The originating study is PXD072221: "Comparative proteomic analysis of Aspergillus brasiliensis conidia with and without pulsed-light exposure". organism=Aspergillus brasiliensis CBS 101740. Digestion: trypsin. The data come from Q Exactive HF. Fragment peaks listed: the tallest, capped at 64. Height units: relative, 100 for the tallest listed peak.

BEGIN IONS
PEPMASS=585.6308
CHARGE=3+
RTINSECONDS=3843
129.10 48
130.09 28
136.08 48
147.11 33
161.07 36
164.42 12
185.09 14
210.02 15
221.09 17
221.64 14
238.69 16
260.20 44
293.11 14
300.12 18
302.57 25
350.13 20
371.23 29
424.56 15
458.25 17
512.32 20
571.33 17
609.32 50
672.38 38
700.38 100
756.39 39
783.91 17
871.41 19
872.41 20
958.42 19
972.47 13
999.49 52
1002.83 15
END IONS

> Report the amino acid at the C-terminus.
Lysine, written K.

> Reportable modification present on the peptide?
No, none to report.

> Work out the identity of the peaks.
129.10 (y1-H2O); 130.09 (y1-NH3); 136.08 (imm. Y); 147.11 (y1); 161.07 (a2); 185.09 (internal PS); 221.09 (internal GY); 260.20 (y2); 293.11 (internal YE); 300.12 (internal PSD); 350.13 (internal SDF); 371.23 (y3-H2O); 458.25 (b4); 512.32 (internal LRIE); 571.33 (b5); 609.32 (y5); 672.38 (a6); 700.38 (b6); 756.39 (y6); 783.91 (y13++); 871.41 (y7); 872.41 (y7 13C); 999.49 (b9)

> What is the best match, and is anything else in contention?
GMLRIEPSDFGYELK
Confidence in the match: 0.99

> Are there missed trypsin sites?
1 found, after R4.